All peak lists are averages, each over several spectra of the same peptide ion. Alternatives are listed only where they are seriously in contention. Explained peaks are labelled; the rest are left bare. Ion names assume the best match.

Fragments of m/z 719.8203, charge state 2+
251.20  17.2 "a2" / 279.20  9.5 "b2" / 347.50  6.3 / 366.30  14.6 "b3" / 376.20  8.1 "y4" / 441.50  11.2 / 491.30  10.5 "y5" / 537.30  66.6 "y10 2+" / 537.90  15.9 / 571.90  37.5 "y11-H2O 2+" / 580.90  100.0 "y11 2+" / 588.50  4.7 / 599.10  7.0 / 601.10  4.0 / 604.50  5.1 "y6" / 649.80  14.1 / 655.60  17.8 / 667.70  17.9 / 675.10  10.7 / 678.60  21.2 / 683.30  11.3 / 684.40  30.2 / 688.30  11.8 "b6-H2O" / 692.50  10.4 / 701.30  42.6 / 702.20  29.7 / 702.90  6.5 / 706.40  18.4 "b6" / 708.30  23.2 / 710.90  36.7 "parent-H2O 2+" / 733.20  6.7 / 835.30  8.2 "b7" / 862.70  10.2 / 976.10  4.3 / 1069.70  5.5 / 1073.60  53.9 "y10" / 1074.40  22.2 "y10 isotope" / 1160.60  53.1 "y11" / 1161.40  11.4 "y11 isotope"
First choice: DYSPNEEIDASAK [almost certain]
Protein: Cell polarity protein mor2 (mor2, Q9HDV6) | Location: 2071-2083 | Stretches of unproven order: D1-Y2, P4-E6, A10-K13

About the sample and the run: The sample was obtained from Schizosaccharomyces pombe. The experiment used CID for fragmentation. MS2 resolution: low (0.5 m/z tolerance).